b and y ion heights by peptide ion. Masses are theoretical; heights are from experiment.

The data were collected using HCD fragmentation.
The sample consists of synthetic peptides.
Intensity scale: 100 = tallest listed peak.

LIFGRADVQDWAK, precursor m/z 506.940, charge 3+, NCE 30
[646.823, 100] "y11++", [647.315, 68] "y5", [703.365, 14] "y12++", [227.175, 11] "b2", [573.289, 6] "y10++", [147.113, 5] "y1", [404.229, 5] "y3", [218.150, 3] "y2", [746.383, 1] "y6", [519.256, 1] "y4"
[773.430, 1] "b7", [294.187, 1] "b5++", [324.161, 1] "y5++", [374.244, 1] "b3"

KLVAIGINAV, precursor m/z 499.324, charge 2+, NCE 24
[809.524, 100] "b8", [525.376, 95] "b5", [880.561, 76] "b9", [695.481, 64] "b7", [440.784, 62] "b9++", [189.123, 40] "y2", [405.266, 39] "b8++", [118.086, 37] "y1", [341.255, 26] "b3", [303.166, 25] "y3"
[473.272, 25] "y5", [582.397, 25] "b6", [412.292, 18] "b4", [657.393, 12] "y7", [586.356, 9] "y6", [242.186, 7] "b2", [348.244, 6] "b7++"

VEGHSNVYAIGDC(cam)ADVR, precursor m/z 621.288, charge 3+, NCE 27
[792.331, 100] "y7", [957.442, 43] "b9", [274.187, 28] "y2", [620.282, 25] "y5", [905.415, 24] "y8", [723.342, 24] "b7", [735.309, 22] "y6", [453.211, 19] "y8++", [460.251, 15] "y4", [175.119, 13] "y1"
[976.452, 13] "y9", [886.405, 11] "b8", [396.669, 9] "y7++", [443.706, 8] "b8++", [479.225, 8] "b9++", [389.214, 7] "y3", [310.645, 6] "y5++", [362.175, 6] "b7++", [564.278, 5] "b11++", [229.118, 5] "b2"
[212.103, 5] "b4++"

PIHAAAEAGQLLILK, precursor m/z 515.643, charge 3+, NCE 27
[690.357, 100] "b7", [784.529, 94] "y7", [147.113, 93] "y1", [345.682, 88] "b7++", [599.449, 83] "y5", [381.201, 74] "b8++", [561.314, 68] "b6", [486.365, 56] "y4", [490.277, 52] "b5", [260.197, 51] "y2"
[211.144, 43] "b2", [473.741, 40] "b10++", [530.283, 40] "b11++", [855.566, 39] "y8", [643.367, 38] "b13++", [281.161, 35] "b6++", [373.281, 32] "y3", [245.642, 28] "b5++", [727.508, 28] "y6", [818.416, 25] "b9"
[761.394, 21] "b8", [419.240, 17] "b4", [187.144, 9] "y3++"

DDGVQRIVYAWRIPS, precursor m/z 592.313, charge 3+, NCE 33
[892.468, 100] "y7", [772.938, 91] "y13++", [694.893, 78] "y11++", [658.367, 51] "y5", [729.404, 51] "y6", [231.061, 33] "b2", [730.376, 32] "b12++", [784.395, 32] "b7", [671.311, 31] "b6", [203.103, 30] "y2"
[288.083, 27] "b3", [883.463, 26] "b8", [336.159, 14] "b6++", [472.288, 13] "y4", [744.428, 13] "y12++", [630.864, 12] "y10++", [991.536, 11] "y8", [106.050, 6] "y1", [387.151, 5] "b4", [786.918, 5] "b13++"
[1046.526, 5] "b9", [392.701, 5] "b7++", [835.444, 4] "b14++", [316.187, 4] "y3", [1117.564, 4] "b10", [830.452, 3] "y14++", [446.737, 3] "y7++", [1104.620, 3] "y9", [365.206, 2] "y6++"

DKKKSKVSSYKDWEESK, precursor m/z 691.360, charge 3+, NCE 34
[147.113, 100] "y1", [234.145, 80] "y2", [914.976, 53] "y15++", [850.928, 40] "y14++", [793.336, 36] "y6", [786.881, 32] "y13++", [244.129, 32] "b2", [678.309, 30] "y5", [963.484, 30] "b16++", [1258.559, 25] "y10"
[679.317, 25] "y11++", [363.187, 18] "y3"

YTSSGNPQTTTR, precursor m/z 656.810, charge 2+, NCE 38
[703.373, 100] "y6", [1048.502, 74] "y10", [874.438, 31] "y8", [961.470, 30] "y9", [265.118, 19] "b2", [352.190, 16] "y6++", [478.262, 15] "y4", [817.416, 14] "y7", [175.119, 14] "y1", [1149.549, 14] "y11"
[377.214, 13] "y3", [606.321, 6] "y5", [276.167, 6] "y2", [409.212, 5] "y7++", [610.247, 4] "b6"

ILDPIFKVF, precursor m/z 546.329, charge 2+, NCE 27
[750.455, 100] "y6", [865.482, 92] "y7", [227.175, 62] "b2", [342.202, 57] "b3", [375.731, 42] "y6++", [433.245, 20] "y7++", [540.318, 19] "y4", [978.566, 17] "y8", [166.086, 16] "y1", [926.571, 12] "b8"
[393.250, 11] "y3", [653.402, 6] "y5", [699.408, 5] "b6", [827.503, 4] "b7", [265.155, 4] "y2", [439.255, 4] "b4", [552.339, 3] "b5", [463.789, 2] "b8++"